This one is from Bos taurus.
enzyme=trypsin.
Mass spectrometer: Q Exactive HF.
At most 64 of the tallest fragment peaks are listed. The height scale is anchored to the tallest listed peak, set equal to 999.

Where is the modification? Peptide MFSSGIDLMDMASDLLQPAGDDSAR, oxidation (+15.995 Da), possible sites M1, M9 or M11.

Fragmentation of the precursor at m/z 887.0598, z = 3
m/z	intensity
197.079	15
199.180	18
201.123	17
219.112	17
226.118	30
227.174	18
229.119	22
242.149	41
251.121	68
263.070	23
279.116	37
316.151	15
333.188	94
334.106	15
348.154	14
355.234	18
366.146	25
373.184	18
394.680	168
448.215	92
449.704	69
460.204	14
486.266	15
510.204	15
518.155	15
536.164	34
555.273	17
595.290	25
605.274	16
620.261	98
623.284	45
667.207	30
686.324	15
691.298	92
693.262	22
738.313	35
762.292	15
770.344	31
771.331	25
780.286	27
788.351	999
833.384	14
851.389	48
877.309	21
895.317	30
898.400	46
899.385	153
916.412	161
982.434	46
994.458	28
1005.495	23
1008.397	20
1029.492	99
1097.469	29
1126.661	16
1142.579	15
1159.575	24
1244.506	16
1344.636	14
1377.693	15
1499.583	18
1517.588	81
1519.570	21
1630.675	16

M11 fits b9 at 982.434 and b10 at 1097.469; the alternative, M9, fails to. A fit to b6 at 623.284, b8 at 851.389 and b9 at 982.434 is obtained with M11 and not with M1. The site is M11: MFSSGIDLMDM[Oxidation]ASDLLQPAGDDSAR.

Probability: 98%
Fragment annotation:
ion	m/z
y8	788.351
y8++	394.680
y9	916.412
y9-NH3	899.385
y10	1029.492
y6	620.261
y3	333.188
y4	448.215
y7	691.298
b14	1517.588
y9-H2O++	449.704
a2	251.121
b8	851.389
y9-H2O	898.400
b9	982.434
b6	623.284
internal LQ	242.149
b2	279.116
b7	738.313
y8-H2O	770.344
internal QP	226.118
b10	1097.469
a6	595.290
y8-NH3	771.331
b3	366.146
internal DM[Oxidation]	263.070
internal ID	229.119
b14-H2O	1499.583
internal LL	227.174
internal LLQ	355.234
internal LL-CO	199.180
internal ID-CO	201.123
b6-H2O	605.274
b15	1630.675
b11	1244.506
internal DM[Oxidation]A	334.106
y11	1142.579
b5	510.204
internal SDL	316.151
y13	1344.636
b8-H2O	833.384